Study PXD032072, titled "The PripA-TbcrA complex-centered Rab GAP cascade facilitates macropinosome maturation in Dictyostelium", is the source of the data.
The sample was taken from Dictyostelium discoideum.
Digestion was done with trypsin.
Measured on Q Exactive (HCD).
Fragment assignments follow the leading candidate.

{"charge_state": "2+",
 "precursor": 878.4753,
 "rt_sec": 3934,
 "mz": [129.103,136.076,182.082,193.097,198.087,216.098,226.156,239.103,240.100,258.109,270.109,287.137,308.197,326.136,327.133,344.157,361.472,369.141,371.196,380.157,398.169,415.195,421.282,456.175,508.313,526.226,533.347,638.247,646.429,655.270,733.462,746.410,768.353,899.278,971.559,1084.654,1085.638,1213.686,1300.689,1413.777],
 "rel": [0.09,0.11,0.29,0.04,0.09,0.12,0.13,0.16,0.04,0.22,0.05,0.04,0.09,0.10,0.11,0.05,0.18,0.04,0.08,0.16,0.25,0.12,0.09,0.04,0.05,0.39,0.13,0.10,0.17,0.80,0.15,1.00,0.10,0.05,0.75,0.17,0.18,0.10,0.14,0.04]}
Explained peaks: y1 +Y at 182.082, y2 +G at 239.103, y3 +S at 326.136, y7 at 746.410, y9 +PK at 971.559, y11 +EL at 1213.686, b3 +QAS at 287.137, b4 +Q at 415.195, b3-17 at 270.109, b4-17 at 398.169, b5-17 at 526.226, b6-17 at 655.270, b7-17 at 768.353, b12-17 at 1300.689, b13-17 at 1413.777, internal SQ-18 at 198.087, internal SQ at 216.098, internal PK at 226.156, internal QE-18 at 240.100, internal QE at 258.109, internal PPI at 308.197, internal SQQ at 344.157, internal QEL at 371.196, internal PPIL at 421.282, internal PPILS at 508.313, internal PKPPI at 533.347, internal PKPPIL at 646.429, imm. Y at 136.076
ID: QASQQELPKPPILSGY [98%]
Bond coverage: 8 of 15
Protein: PH domain-containing protein DDB_G0275795 (DDB_G0275795, Q1ZXL0)
Position in protein: 115-130
Neutral mass: 1754.936 Da
Specificity: one end was not made by the enzyme